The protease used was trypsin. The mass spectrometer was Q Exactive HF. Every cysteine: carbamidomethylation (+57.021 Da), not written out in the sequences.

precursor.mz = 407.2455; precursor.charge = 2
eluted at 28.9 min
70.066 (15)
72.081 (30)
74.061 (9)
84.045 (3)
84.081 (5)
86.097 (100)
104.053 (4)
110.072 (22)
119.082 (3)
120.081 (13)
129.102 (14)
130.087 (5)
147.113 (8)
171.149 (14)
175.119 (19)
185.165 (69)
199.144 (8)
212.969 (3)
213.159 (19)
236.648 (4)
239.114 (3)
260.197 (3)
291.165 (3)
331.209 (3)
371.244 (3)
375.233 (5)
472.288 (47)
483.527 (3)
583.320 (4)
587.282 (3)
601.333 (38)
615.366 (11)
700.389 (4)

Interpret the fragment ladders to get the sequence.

The neutral mass is 812.476 Da for the 2+ precursor at m/z 407.2455.

With water plus a proton (19.018) as the starting point, the y ladder from the C-terminus reads:
y1 175.119: +156.101 = R
y3 375.233: +200.114 = a mass that would fit L/I + S, or T + V
y4 472.288: +97.055 = P
y5 601.333: +129.045 = E
y6 700.389: +99.056 = V
Beyond the last y ion, up to the whole peptide (MH+): 113.09 = L/I

Result: LVEP{200.114}R, incomplete where a mass is shown. L = Leu or Ile.

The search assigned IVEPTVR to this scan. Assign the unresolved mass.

200.114 = TV (calculated 200.116)
Total: 812.476 Da calculated, 812.476 Da from the precursor.

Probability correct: 0.98
Labelled peaks: 70.066 Imm-P, 72.081 Imm-V, 74.061 Imm-T, 84.045 Imm-E-H2O, 86.097 Imm-L/I, 175.119 y1, 185.165 a2, 213.159 b2, 236.648 y4++, 375.233 y3, 472.288 y4, 583.320 y5-H2O, 601.333 y5, 700.389 y6